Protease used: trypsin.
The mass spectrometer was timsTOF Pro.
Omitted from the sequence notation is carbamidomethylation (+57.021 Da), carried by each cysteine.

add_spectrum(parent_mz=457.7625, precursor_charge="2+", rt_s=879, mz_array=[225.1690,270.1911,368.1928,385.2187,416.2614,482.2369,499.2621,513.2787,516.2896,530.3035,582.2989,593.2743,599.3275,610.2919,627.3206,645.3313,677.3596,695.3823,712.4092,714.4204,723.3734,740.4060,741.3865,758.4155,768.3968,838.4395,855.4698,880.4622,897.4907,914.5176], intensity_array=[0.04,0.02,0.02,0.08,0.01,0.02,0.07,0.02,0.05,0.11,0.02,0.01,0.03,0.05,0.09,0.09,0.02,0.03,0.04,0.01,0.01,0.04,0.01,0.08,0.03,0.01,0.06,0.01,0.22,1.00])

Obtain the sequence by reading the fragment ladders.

Charge 2+ and m/z 457.7625 put the neutral mass of the precursor at 913.510 Da.

y ladder from the C-terminus, baseline water + proton = 19.018:
y? 416.2614: +397.2436 = a gap of unknown composition
y? 530.3035: +114.0421 = N
y? 645.3313: +115.0278 = D
y? 758.4155: +113.0842 = L/I
Last y -> MH+ (whole peptide): 156.10 = R

Starting from a proton (1.007), the b series reads from the N-terminus:
b2 270.1911: +269.1838 = a gap (could be L/I + R, in either order)
b3 385.2187: +115.0276 = D
b4 499.2621: +114.0434 = N
b5 627.3206: +128.0585 = Q
b6 740.4060: +113.0854 = L/I
MH+ - H2O - last b ion: 156.10 = R

The sequence assigned to this spectrum is RIDNQLR, and its computed mass is 913.509 Da. The ladders do not distinguish L from I.

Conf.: 0.99
Interpreted peaks:
270.1911,b2
368.1928,b3-NH3
385.2187,b3
416.2614,y3
482.2369,b4-NH3
499.2621,b4
513.2787,y4-NH3
530.3035,y4
599.3275,a5
610.2919,b5-NH3
627.3206,b5
645.3313,y5
712.4092,a6
723.3734,b6-NH3
740.4060,b6
741.3865,y6-NH3
758.4155,y6
914.5176,p